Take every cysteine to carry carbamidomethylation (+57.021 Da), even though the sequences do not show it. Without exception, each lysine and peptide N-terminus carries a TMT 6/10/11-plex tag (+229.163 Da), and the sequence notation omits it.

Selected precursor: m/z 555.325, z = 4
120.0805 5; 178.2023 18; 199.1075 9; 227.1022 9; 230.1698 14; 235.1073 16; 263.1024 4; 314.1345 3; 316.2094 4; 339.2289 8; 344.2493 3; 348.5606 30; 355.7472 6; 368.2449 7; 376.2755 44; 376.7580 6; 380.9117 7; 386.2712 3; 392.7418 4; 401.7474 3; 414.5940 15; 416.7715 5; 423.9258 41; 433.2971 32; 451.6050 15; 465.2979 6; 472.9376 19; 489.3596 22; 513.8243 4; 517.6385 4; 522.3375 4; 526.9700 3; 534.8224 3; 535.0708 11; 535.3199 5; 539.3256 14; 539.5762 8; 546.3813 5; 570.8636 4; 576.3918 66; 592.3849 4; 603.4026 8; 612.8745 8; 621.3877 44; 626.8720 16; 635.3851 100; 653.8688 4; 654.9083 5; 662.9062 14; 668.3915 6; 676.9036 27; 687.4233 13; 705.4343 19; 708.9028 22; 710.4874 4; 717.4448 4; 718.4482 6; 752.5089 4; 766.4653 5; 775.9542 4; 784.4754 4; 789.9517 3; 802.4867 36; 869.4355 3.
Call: RLPRPPPPEM(ox)PESLK - 99%
Modifications: oxidation on M10
Molecular formula: C94[13C]8H170N24[15N]2O26S
Calculated mass: 2217.2709 Da
Explained intensity: 64%
Bonds covered: 11 of 14
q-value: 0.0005
Taxon: Mus musculus
Precursor neutral mass: 2217.271 Da
Peptide ends: one end was not made by the enzyme
What each peak is: 376.2755: y_1, 489.3596: y_2, 576.3918: y_3, 705.4343: y_4, 802.4867: y_5, 401.7474: y_5++, 386.2712: b_1, 752.5089: b_4, 376.7580: b_4++, 316.2094: b_6+++, 522.3375: b_7++, 348.5606: b_7+++, 570.8636: b_8++, 380.9117: b_8+++, 635.3851: b_9++, 423.9258: b_9+++, 708.9028: b_10++, 472.9376: b_10+++, 687.4233: y_4-H2O, 784.4754: y_5-H2O, 392.7418: y_5-H2O++, 368.2449: b_4-NH3++, 416.7715: b_5-NH3++, 465.2979: b_6-NH3++, 513.8243: b_7-NH3++, 626.8720: b_9-NH3++, 539.3256: precursor-CH4SO++++, 199.1075: int(PE-CO), 227.1022: int(PE), 314.1345: int(PES), 230.1698: cleaved tag, 539.5762: precursor-CH4SO++++ isotope

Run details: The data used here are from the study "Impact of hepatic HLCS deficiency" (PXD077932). Source species: Mus musculus. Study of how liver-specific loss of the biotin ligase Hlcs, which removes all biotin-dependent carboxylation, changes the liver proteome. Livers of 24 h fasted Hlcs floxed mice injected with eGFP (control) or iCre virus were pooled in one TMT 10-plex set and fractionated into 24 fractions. Conditions of this sample: run type: fraction series; material: liver; genotype: Hlcs floxed; time: 24 h fasted; tmt mix: eGFP-injected control and iCre-injected Hlcs liver knockout; fraction: 4. Enzyme used for proteolysis: trypsin. Acquisition details: instrument Orbitrap Fusion Lumos, fragmentation HCD.